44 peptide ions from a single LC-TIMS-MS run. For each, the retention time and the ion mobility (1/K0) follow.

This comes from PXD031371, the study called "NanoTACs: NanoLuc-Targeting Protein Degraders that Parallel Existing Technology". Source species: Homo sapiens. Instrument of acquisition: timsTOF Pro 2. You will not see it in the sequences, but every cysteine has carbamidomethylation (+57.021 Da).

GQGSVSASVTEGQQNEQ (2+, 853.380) RT 44.0 min; 1/K0 = 1.015
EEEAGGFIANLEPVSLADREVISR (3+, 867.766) RT 99.2 min; 1/K0 = 0.982
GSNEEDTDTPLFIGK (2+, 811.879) RT 70.4 min; 1/K0 = 1.022
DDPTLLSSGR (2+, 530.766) RT 50.9 min; 1/K0 = 0.835
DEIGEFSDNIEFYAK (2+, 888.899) RT 96.5 min; 1/K0 = 1.088
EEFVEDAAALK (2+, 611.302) RT 67.3 min; 1/K0 = 0.909
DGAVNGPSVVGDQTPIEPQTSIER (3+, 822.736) RT 79.7 min; 1/K0 = 0.912
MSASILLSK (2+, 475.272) RT 62.8 min; 1/K0 = 0.797
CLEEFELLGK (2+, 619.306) RT 88.0 min; 1/K0 = 0.895
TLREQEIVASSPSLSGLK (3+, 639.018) RT 72.0 min; 1/K0 = 0.916
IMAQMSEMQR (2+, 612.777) RT 51.0 min; 1/K0 = 0.891
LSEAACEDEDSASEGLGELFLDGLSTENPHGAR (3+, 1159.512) RT 102.7 min; 1/K0 = 1.074
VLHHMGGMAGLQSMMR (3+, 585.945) RT 69.2 min; 1/K0 = 0.800
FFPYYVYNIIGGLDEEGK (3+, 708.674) RT 112.4 min; 1/K0 = 0.946
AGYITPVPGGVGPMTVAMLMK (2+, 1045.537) RT 107.8 min; 1/K0 = 1.215
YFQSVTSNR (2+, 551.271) RT 41.6 min; 1/K0 = 0.857
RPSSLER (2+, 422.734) RT 10.9 min; 1/K0 = 0.758
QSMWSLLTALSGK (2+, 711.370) RT 108.7 min; 1/K0 = 0.956
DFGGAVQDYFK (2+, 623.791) RT 88.3 min; 1/K0 = 0.902
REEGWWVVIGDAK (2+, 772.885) RT 88.2 min; 1/K0 = 1.012
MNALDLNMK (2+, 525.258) RT 65.6 min; 1/K0 = 0.847
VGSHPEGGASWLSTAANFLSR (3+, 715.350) RT 99.4 min; 1/K0 = 0.906
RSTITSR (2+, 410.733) RT 10.0 min; 1/K0 = 0.749
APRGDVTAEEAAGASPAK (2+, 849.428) RT 40.0 min; 1/K0 = 1.055
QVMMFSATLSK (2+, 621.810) RT 75.9 min; 1/K0 = 0.900
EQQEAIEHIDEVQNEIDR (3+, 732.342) RT 73.6 min; 1/K0 = 0.879
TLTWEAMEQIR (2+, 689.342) RT 87.3 min; 1/K0 = 0.957
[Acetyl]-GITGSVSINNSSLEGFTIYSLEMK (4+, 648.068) RT 99.3 min; 1/K0 = 0.903
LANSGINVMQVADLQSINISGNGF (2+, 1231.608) RT 111.3 min; 1/K0 = 1.294
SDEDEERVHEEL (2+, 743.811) RT 44.7 min; 1/K0 = 0.958
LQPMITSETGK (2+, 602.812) RT 49.5 min; 1/K0 = 0.885
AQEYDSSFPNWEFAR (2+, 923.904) RT 91.2 min; 1/K0 = 1.072
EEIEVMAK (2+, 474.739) RT 46.3 min; 1/K0 = 0.824
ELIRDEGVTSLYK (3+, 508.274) RT 66.6 min; 1/K0 = 0.740
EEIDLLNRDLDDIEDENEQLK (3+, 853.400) RT 96.3 min; 1/K0 = 1.002
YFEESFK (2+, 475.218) RT 54.5 min; 1/K0 = 0.794
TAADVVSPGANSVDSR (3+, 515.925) RT 60.2 min; 1/K0 = 0.769
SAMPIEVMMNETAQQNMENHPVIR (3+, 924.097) RT 94.1 min; 1/K0 = 0.989
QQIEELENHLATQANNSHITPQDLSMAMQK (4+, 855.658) RT 90.9 min; 1/K0 = 1.043
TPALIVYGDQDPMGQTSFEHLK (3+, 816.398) RT 90.8 min; 1/K0 = 0.958
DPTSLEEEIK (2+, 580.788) RT 63.2 min; 1/K0 = 0.874
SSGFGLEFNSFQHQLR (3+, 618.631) RT 86.5 min; 1/K0 = 0.857
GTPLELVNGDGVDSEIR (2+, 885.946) RT 87.5 min; 1/K0 = 1.041
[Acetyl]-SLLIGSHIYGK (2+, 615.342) RT 41.3 min; 1/K0 = 0.909